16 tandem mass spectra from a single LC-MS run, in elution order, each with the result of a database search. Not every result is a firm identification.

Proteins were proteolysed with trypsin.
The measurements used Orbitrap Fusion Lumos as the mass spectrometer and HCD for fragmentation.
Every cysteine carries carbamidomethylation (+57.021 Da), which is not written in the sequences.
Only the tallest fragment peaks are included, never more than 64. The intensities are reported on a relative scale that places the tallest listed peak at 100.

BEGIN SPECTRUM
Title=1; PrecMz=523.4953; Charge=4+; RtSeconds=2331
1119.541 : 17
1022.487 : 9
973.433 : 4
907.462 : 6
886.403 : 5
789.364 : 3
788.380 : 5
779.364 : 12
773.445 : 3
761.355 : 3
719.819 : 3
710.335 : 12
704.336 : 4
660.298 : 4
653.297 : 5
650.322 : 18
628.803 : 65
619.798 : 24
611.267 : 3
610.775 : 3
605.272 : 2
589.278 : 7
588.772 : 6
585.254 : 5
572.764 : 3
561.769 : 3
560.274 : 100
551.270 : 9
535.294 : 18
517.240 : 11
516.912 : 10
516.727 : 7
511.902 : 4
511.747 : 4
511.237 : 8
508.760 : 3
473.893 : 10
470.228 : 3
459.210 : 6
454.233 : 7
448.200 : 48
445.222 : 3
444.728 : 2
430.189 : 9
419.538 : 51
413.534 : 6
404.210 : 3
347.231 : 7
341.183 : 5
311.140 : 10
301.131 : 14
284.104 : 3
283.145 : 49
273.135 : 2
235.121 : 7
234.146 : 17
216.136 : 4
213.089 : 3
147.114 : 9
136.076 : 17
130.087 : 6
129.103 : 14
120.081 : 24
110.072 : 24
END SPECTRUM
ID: VPLMTNEECQAGYREHR at M+1
Chance of being right: 70%
Not ruled out: none of these (prob. 30%)
Identified fragments:
  110.072 immonium H
  136.076 immonium Y
  273.135 y6+++
  444.728 y7++
  508.760 y8++
  588.772 y9++
  589.278 y9++ isotope
  653.297 y10++

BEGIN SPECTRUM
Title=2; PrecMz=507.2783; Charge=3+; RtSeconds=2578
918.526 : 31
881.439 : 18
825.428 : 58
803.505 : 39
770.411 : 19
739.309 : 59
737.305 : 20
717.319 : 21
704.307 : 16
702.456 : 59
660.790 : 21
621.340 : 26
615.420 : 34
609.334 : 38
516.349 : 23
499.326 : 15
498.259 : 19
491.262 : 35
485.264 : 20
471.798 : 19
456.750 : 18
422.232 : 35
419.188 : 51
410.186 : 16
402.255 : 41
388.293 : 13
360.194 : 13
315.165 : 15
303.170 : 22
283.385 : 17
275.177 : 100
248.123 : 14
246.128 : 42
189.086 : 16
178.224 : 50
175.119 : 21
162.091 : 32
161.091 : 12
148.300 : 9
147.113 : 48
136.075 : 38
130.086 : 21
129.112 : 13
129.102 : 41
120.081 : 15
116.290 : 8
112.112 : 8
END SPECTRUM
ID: [+26.0157]-IYGNQDTSVQLKK
Chance of being right: 85%
Not ruled out: none of these (prob. 15%)
Identified fragments:
  112.112 a1
  129.102 y1-H2O
  130.086 y1-NH3
  136.075 immonium Y
  147.113 y1
  161.091 internal-TS-CO
  189.086 internal-TS
  275.177 a2
  303.170 b2
  315.165 internal-SVQ
  360.194 b3
  388.293 y3
  402.255 y7++
  499.326 y4-NH3
  516.349 y4
  609.334 y11++
  615.420 y5
  702.456 y6
  717.319 b6
  803.505 y7
  918.526 y8

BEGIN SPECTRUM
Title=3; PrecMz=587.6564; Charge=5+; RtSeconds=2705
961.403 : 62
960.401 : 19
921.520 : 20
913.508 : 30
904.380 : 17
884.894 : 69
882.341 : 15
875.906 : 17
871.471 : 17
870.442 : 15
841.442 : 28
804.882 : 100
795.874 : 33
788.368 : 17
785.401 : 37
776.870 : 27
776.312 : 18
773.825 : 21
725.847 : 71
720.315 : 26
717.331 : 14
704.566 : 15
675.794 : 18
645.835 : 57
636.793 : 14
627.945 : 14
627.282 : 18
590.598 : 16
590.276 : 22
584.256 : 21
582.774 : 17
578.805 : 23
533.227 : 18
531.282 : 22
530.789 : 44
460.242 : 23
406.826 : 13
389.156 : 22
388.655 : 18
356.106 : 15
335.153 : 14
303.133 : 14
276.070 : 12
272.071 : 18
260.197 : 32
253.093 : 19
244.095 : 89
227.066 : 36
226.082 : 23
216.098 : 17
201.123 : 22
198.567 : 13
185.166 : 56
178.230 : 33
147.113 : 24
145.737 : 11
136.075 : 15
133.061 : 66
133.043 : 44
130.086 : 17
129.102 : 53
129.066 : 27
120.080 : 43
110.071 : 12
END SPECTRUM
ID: DQECDKFNQCGTCTEFKECHVIK at M+1
Chance of being right: 98%
Not ruled out: none close
Chemical formula: C120H185N35O43S4
Identified fragments:
  110.071 immonium H
  120.080 immonium F
  129.102 y1-H2O
  130.086 y1-NH3
  133.043 immonium C(cam)
  147.113 y1
  216.098 a2
  226.082 b2-H2O
  227.066 b2-NH3
  244.095 b2
  260.197 y2
  356.106 b3-NH3
  388.655 b6++
  389.156 b6++ isotope
  530.789 y8++
  590.276 y14+++
  645.835 y10++
  717.331 y11-NH3++
  725.847 y11++
  785.401 y6
  795.874 y13-H2O++
  804.882 y13++
  875.906 y14-H2O++
  884.894 y14++
  913.508 y7

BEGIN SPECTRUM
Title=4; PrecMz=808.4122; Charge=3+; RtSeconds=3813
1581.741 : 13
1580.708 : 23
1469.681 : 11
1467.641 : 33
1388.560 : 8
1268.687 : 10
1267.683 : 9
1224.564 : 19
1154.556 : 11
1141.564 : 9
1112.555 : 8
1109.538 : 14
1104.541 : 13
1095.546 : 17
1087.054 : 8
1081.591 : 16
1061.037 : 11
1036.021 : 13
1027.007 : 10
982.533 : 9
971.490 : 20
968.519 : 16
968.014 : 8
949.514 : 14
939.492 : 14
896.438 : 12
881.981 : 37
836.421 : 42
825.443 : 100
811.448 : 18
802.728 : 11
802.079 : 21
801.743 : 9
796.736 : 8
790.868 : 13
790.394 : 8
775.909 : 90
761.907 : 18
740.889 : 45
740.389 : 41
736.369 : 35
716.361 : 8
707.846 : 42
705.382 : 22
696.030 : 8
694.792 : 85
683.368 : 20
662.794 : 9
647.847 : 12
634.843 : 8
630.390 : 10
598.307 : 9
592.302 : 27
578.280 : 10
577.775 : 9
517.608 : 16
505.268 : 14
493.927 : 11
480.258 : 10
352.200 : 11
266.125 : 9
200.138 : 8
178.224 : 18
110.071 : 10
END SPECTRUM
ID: TIHQHTCLYWNSHLLLQEK at M+2
Chance of being right: 40%
Not ruled out: none of these (prob. 60%)
Identified fragments:
  110.071 immonium H
  352.200 b3
  480.258 b4
  577.775 b9++
  578.280 b9++ isotope
  630.390 y5
  736.369 y17+++
  801.743 precursor-H2O+++
  802.079 precursor-NH3+++
  896.438 b14++
  971.490 y15++
  1027.007 y16-NH3++
  1081.591 y9
  1095.546 y17-NH3++
  1154.556 b9
  1267.683 y10
  1268.687 y10 isotope

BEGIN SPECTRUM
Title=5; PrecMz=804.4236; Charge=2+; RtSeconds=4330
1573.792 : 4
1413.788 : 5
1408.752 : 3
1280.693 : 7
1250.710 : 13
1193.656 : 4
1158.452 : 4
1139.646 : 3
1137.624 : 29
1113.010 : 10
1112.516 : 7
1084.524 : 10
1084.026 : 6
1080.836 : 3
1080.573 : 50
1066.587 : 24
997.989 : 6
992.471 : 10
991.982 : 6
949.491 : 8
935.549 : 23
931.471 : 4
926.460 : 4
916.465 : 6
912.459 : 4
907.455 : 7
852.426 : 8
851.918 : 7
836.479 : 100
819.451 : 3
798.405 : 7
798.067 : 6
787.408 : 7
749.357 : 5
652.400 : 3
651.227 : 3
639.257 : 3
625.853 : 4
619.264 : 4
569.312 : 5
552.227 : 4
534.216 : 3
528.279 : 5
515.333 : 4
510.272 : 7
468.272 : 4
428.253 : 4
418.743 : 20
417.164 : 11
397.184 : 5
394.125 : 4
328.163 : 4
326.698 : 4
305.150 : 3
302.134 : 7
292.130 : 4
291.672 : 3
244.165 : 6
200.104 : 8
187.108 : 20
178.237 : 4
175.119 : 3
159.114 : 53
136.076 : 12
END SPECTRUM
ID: AQQSLPELSNHASIL
Chance of being right: 65%
Not ruled out: none of these (prob. 35%)
Identified fragments:
  200.104 b2
  328.163 b3
  397.184 b4-H2O
  510.272 b5-H2O
  528.279 b5
  1080.573 y10
  1193.656 y11
  1280.693 y12
  1408.752 y13

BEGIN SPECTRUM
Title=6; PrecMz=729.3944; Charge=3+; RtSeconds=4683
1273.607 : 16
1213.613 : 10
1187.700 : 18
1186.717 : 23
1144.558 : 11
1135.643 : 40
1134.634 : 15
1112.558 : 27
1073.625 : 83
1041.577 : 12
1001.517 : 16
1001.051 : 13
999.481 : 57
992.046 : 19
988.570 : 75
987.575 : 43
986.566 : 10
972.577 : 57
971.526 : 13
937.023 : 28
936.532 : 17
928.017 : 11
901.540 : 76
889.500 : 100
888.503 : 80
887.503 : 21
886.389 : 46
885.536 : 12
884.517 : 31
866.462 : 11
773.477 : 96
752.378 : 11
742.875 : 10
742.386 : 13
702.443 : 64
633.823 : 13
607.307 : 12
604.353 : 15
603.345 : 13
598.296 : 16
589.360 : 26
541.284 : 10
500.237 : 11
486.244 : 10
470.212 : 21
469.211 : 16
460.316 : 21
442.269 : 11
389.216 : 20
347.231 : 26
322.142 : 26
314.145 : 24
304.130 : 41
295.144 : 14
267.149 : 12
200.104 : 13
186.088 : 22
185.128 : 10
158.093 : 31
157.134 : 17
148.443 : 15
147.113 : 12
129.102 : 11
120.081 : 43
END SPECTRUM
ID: NAQGEEKEILTAQALELSLK at M+1
Chance of being right: 90%
Not ruled out: none close
Chemical formula: C94H161N25O34
Identified fragments:
  129.102 y1-H2O
  147.113 y1
  157.134 internal-AL-CO
  158.093 a2
  185.128 internal-AL
  186.088 b2
  200.104 internal-AQ
  314.145 b3
  347.231 y3
  442.269 y8-H2O++
  460.316 y4
  500.237 b9++
  589.360 y5
  598.296 b11-H2O++
  607.307 b11++
  633.823 b12-H2O++
  702.443 y6
  742.386 b14++
  773.477 y7
  884.517 y8-NH3
  886.389 b8
  901.540 y8
  928.017 y17-NH3++
  936.532 y17++
  972.577 y9
  992.046 y18-NH3++
  999.481 b9
  1073.625 y10
  1112.558 b10
  1186.717 y11
  1213.613 b11

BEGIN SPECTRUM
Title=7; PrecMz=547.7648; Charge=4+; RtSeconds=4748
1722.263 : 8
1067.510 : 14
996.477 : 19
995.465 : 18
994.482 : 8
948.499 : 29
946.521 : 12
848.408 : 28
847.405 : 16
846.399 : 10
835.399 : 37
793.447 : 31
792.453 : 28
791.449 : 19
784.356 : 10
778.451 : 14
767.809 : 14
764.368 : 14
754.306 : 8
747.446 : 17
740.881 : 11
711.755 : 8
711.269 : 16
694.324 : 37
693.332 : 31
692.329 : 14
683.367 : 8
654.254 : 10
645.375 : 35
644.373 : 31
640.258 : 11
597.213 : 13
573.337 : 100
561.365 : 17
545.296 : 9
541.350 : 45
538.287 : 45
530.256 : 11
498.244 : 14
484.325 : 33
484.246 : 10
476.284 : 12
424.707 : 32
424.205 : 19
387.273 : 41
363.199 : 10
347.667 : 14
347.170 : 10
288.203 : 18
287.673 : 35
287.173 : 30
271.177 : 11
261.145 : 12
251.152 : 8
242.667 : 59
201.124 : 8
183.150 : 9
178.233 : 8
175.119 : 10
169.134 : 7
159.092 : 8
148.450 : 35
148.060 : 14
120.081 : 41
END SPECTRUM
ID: LDPQGEYEEHLGILGPVIR with an iron(III) ion in place of three protons (+52.911 Da) (unlocalised)
Chance of being right: 90%
Not ruled out: none close
Identified fragments:
  175.119 y1
  201.124 a2
  242.667 y4++
  271.177 y5++
  288.203 y2
  387.273 y3
  484.325 y4
  541.350 y5
  692.329 y18+++
  693.332 y12++
  711.269 b12++
  767.809 b13++

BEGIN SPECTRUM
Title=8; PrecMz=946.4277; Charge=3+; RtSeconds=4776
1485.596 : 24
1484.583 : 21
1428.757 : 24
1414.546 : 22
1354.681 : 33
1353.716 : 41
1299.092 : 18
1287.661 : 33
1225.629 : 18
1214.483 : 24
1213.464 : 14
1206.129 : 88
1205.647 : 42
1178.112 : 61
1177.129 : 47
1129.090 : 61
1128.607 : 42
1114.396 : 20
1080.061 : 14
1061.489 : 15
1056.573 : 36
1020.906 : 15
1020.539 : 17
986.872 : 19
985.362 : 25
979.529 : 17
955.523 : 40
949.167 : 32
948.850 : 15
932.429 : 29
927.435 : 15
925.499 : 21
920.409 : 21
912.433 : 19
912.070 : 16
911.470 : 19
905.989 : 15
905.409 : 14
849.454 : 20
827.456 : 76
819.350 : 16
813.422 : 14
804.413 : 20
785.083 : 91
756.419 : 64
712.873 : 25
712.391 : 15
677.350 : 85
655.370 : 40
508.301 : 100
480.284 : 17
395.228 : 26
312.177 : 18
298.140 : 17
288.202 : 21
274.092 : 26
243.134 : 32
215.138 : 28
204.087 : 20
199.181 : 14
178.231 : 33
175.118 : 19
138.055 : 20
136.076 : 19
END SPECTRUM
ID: LEGEDQFLEVAEAPEATQATFPVHR plus an iron(III) ion in place of three protons (+52.911 Da), site not determined
Chance of being right: 90%
Not ruled out: none close
Identified fragments:
  175.118 y1
  215.138 a2
  243.134 b2
  298.140 internal-EAP
  312.177 y2
  508.301 y4
  655.370 y5
  677.350 y12++
  712.873 y13++
  756.419 y6
  819.350 b7
  827.456 y7
  932.429 b8
  955.523 y8
  1056.573 y9
  1114.396 b9
  1213.464 b10
  1353.716 y12
  1484.583 b13
  1485.596 b13 isotope

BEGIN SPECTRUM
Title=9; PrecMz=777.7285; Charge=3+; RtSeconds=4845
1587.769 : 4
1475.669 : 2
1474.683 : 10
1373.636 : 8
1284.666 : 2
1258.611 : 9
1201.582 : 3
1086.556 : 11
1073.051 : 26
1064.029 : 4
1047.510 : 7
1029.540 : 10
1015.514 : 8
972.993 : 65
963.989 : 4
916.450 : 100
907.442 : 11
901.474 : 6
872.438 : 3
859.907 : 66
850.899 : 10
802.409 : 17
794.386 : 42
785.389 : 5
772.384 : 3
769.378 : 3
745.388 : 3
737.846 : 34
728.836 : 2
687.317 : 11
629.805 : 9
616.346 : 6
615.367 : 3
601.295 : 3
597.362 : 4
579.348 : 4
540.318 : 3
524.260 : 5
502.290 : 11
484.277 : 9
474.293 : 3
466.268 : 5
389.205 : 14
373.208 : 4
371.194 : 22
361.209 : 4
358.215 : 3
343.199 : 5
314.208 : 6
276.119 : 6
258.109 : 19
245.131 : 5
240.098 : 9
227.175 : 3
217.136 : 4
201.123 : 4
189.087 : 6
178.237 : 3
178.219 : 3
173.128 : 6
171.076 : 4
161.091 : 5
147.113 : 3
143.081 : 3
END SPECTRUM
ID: unknown

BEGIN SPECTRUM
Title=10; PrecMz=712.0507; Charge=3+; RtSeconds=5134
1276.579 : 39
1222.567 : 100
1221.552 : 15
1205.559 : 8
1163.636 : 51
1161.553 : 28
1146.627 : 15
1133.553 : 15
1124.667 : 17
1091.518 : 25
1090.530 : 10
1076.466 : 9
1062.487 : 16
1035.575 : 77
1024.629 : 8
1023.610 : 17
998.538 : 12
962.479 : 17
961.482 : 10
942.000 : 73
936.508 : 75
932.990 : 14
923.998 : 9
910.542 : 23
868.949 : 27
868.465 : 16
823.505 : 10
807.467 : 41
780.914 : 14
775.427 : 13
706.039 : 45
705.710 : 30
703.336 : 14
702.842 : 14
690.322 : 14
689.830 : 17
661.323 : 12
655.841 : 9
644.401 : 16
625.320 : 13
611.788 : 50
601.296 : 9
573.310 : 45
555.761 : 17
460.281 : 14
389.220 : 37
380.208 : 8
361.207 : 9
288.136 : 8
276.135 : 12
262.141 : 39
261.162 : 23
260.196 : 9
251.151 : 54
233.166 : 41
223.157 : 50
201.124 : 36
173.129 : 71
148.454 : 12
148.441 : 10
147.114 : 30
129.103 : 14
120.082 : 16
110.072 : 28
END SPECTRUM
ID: HIFWGSGSHTLSALLEHLK at M+1
Chance of being right: 99%
Not ruled out: none close
Chemical formula: C99H149N27O26
Identified fragments:
  110.072 immonium H
  120.082 immonium F
  129.103 y1-H2O
  147.114 y1
  223.157 a2
  251.151 b2
  260.196 y2
  380.208 b3-H2O
  555.761 b10++
  705.710 precursor-H2O+++
  706.039 precursor-NH3+++
  775.427 y15++
  823.505 y7
  868.465 y16++
  868.949 b16++
  910.542 y8
  932.990 y17-H2O++
  942.000 y17++
  998.538 y18++
  1023.610 y9
  1124.667 y10

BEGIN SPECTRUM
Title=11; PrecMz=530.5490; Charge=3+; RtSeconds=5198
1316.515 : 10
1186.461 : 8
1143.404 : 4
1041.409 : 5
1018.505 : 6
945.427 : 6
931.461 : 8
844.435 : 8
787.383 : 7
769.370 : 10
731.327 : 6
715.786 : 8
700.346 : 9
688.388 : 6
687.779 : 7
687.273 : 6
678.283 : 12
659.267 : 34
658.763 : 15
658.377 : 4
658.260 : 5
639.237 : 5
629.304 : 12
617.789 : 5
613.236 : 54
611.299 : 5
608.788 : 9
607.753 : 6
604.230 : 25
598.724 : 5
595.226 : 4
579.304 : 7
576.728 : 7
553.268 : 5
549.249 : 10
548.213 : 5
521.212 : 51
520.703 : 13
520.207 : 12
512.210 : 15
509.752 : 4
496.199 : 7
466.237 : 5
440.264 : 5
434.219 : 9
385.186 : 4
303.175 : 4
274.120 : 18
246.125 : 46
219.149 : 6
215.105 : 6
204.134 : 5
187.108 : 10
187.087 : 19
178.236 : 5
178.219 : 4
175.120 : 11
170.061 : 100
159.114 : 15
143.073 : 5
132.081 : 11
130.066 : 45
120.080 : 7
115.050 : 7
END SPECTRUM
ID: SWFEPLVEDMQR with an iron(III) ion in place of three protons (+52.911 Da) (unlocalised)
Chance of being right: 75%
Not ruled out: none of these (prob. 25%)
Identified fragments:
  120.080 immonium F
  175.120 y1
  246.125 a2
  274.120 b2
  303.175 y2
  434.219 y3
  520.703 y8++
  549.249 y4
  658.763 y10++
  1316.515 y10

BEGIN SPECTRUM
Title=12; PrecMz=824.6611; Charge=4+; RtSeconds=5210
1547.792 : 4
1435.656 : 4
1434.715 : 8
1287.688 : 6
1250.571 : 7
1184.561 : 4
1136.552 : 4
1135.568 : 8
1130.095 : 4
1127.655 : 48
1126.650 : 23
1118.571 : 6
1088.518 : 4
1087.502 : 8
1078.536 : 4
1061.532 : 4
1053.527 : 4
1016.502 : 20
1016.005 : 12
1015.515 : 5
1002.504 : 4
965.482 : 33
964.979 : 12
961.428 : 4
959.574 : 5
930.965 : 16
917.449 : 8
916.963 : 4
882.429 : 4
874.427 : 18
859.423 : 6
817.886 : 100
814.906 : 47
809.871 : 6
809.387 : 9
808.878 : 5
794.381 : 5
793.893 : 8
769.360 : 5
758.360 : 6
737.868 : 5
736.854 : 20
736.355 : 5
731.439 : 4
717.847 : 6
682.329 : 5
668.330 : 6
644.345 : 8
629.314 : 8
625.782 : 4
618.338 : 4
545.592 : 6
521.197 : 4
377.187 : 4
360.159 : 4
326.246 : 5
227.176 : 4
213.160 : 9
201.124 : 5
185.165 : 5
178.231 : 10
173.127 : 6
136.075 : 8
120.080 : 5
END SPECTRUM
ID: SLEEGIETPMYLALLPSDAEGPHGQFVHEK at M+1
Chance of being right: 90%
Not ruled out: none close
Chemical formula: C147H224N36O48S
Identified fragments:
  120.080 immonium F
  136.075 immonium Y
  173.127 a2
  201.124 b2
  545.592 y15+++
  629.314 b6
  668.330 y12++
  758.360 b7
  769.360 y14++
  808.878 y15-H2O++
  817.886 y15++
  874.427 y16++
  930.965 y17++
  1061.532 y9-NH3
  1078.536 y9
  1087.502 b10
  1135.568 y10
  1250.571 b11
  1547.792 b14

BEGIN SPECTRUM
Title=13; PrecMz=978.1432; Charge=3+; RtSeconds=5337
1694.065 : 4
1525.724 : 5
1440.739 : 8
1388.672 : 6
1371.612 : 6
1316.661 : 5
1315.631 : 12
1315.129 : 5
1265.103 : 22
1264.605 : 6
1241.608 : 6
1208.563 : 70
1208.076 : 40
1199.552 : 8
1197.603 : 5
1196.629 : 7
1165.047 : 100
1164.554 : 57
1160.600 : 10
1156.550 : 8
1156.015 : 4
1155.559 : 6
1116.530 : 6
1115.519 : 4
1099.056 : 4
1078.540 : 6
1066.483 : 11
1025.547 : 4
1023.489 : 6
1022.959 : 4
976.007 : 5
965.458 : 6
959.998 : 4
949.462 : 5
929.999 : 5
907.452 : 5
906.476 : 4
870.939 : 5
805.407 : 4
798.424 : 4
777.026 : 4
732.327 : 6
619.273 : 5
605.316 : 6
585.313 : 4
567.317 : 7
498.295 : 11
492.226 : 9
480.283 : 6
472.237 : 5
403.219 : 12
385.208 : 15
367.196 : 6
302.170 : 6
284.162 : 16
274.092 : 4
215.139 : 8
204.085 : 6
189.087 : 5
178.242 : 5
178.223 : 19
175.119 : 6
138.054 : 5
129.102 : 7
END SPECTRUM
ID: STLTLSPVSFENEHFYLCTVICGQK at M+2
Chance of being right: 95%
Not ruled out: none close
Chemical formula: C130H200N32O41S2
Identified fragments:
  129.102 y1-H2O
  189.087 b2
  284.162 b3-H2O
  302.170 b3
  385.208 b4-H2O
  403.219 b4
  492.226 y4
  498.295 b5-H2O
  605.316 y5
  965.458 y8
  1022.959 y16++
  1066.483 y17++
  1078.540 y9
  1164.554 y19++
  1165.047 y19++ isotope
  1199.552 y20-NH3++
  1208.076 y20++
  1241.608 y10
  1264.605 y21++
  1265.103 y21++ isotope
  1315.129 y22++
  1315.631 y22++ isotope
  1388.672 y11
  1525.724 y12

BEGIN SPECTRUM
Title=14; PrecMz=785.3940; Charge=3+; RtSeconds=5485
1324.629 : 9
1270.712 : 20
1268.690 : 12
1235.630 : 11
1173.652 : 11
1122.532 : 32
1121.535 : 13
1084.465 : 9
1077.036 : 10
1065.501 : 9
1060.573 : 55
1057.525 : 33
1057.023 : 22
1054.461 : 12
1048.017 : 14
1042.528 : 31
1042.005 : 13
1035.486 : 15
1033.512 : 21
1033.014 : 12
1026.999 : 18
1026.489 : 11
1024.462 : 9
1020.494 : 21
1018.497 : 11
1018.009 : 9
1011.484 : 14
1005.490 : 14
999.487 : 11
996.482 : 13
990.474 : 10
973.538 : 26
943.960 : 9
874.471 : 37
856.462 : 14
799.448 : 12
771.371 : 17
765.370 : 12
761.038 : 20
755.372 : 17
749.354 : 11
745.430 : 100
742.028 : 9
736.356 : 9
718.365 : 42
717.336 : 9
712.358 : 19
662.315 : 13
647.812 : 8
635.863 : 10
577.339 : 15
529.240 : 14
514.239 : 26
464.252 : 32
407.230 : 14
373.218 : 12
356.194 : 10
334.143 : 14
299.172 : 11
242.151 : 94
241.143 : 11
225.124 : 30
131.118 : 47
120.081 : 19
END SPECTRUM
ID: no confident match

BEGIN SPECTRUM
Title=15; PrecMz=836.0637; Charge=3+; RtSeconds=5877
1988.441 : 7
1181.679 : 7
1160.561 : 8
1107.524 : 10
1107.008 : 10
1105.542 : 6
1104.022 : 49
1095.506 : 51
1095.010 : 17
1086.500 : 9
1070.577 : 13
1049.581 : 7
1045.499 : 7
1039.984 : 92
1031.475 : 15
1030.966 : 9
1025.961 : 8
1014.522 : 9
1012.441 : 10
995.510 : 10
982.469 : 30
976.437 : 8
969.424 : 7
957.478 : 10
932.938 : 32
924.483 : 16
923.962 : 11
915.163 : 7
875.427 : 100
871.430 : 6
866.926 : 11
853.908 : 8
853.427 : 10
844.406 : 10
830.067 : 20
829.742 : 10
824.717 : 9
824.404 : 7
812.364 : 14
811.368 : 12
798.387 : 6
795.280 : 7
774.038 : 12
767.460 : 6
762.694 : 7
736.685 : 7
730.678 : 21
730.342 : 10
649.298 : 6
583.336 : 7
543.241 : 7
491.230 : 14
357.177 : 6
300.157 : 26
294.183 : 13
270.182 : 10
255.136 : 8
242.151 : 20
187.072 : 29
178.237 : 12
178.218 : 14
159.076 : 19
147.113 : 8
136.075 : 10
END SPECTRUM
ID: DALQDVDPATQMLLLNCLYFK with a calcium ion in place of two protons (+37.947 Da); the site is not settled
Chance of being right: 90%
Not ruled out: none close
Identified fragments:
  136.075 immonium Y
  147.113 y1
  159.076 a2
  187.072 b2
  242.151 internal-LQ
  294.183 y2
  300.157 b3
  357.177 y5-NH3++
  543.241 b5
  774.038 y19+++
  795.280 b7
  830.067 precursor-H2O+++
  844.406 y6
  932.938 y15++
  957.478 y7
  982.469 y16++
  1030.966 y17-H2O++
  1031.475 y17-NH3++
  1039.984 y17++
  1070.577 y8
  1095.010 y18-H2O++
  1095.506 y18-NH3++
  1104.022 y18++
  1160.561 y19++

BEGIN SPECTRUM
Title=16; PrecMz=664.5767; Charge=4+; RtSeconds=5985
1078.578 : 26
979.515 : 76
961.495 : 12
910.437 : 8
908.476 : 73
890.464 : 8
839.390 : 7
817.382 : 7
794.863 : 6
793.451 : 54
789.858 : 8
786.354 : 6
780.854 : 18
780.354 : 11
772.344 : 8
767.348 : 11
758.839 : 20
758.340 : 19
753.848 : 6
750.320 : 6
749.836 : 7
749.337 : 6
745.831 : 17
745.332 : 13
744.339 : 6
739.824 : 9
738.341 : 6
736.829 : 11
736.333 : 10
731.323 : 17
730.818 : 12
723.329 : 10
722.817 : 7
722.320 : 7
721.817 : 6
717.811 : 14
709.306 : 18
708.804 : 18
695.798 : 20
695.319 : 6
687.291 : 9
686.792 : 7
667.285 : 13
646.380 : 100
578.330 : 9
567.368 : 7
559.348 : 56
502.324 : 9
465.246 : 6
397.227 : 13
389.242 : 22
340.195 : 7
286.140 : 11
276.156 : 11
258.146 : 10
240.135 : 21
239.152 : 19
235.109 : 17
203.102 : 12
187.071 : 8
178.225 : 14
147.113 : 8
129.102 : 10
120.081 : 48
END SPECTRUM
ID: QKPQITEEQLETVVADFSGLLEK plus an iron(III) ion in place of three protons (+52.911 Da), site not determined
Chance of being right: 90%
Not ruled out: none close
Identified fragments:
  120.081 immonium F
  129.102 y1-H2O
  147.113 y1
  187.071 internal-AD
  235.109 internal-FS
  239.152 b2-H2O
  240.135 b2-NH3
  258.146 y2-H2O
  276.156 y2
  286.140 internal-VAD
  340.195 b6-NH3++
  389.242 y3
  397.227 y7++
  465.246 b4-NH3
  502.324 y4
  559.348 y5
  578.330 b5-NH3
  646.380 y6
  721.817 y13-H2O++
  722.320 y13-NH3++
  722.817 y13-NH3++ isotope
  739.824 b12++
  780.354 b13-H2O++
  780.854 b13-NH3++
  793.451 y7
  890.464 y8-H2O
  908.476 y8
  961.495 y9-H2O
  979.515 y9
  1078.578 y10